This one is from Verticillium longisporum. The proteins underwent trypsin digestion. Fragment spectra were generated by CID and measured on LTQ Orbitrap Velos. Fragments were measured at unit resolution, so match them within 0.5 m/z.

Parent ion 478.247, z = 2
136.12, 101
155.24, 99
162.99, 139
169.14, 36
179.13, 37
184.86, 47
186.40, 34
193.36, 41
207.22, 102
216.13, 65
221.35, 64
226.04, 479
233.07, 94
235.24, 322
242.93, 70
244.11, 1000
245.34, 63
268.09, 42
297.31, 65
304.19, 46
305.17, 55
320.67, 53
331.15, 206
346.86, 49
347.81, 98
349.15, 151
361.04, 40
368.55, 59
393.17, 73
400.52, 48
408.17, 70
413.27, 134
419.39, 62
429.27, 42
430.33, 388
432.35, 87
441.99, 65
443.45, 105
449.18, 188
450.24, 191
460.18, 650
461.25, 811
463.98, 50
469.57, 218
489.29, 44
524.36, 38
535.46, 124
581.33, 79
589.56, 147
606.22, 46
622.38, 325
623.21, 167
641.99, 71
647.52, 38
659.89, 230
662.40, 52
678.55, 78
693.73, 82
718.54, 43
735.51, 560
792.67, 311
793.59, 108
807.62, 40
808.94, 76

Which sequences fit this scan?
YGIDNFVK
Confidence: 0.98
Alternatives: none

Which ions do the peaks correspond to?
735.51: y6, 622.38: y5, 792.67: y7, 469.57: precursor-H2O²⁺, 449.18: b4, 623.21: y5 iso1, 793.59: y7 iso1, 393.17: y3, 221.35: b2, 718.54: y6-NH3

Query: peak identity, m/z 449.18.
m/z 449.18 is b4: the first 4 residues (YGID), charge 1+.